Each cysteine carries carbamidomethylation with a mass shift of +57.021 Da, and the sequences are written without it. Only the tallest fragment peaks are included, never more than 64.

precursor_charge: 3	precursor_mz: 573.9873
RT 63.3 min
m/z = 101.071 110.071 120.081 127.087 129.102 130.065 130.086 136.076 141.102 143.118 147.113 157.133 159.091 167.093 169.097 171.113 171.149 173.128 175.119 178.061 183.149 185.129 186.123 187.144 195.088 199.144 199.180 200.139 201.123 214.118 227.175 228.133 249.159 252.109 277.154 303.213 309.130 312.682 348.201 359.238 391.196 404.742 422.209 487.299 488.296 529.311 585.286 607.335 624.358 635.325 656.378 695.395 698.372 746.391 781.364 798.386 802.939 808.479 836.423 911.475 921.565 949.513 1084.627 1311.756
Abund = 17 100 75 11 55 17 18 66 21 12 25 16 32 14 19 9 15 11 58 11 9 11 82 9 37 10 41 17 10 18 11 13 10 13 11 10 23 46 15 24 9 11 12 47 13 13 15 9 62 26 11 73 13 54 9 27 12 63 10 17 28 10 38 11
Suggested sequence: NVGHNIYILAHQLAR at M+1
Estimated confidence: 90%
Modifications: none
Monoisotopic mass: 1717.9376 Da
Explained intensity: 67%
Cleavages seen: 10 of 14
Precursor neutral mass: 1718.940 Da (M+1 peak)
Annotation:
101.07 → immonium Q
110.07 → immonium H
136.08 → immonium Y
157.13 → internal LA-CO
167.09 → internal GH-CO
175.12 → y(1)
185.13 → internal LA
186.12 → a(2)
195.09 → internal GH
199.18 → internal IL-CO
200.14 → internal NI-CO
214.12 → b(2)
227.18 → internal IL
228.13 → internal NI
249.16 → internal IY-CO
252.11 → internal HN
277.15 → internal IY
309.13 → internal GHN
312.68 → y(5)^2
348.20 → y(6)^2
359.24 → y(3)
391.20 → internal NIY
404.74 → y(7)^2
487.30 → y(4)
607.34 → y(5)-NH3
624.36 → y(5)
635.33 → b(6)
656.38 → y(11)^2
695.40 → y(6)
781.36 → b(7)-NH3
798.39 → b(7)
808.48 → y(7)
911.48 → b(8)
921.57 → y(8)
1084.63 → y(9)
1311.76 → y(11)

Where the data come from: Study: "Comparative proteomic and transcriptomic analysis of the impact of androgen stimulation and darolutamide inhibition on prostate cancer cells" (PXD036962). Sample organism: Homo sapiens. The sample: strain: VCaP; material: prostate cancer cell line. Cleavage enzyme: trypsin. The instrument in this experiment was Q Exactive Plus; ions were fragmented by HCD.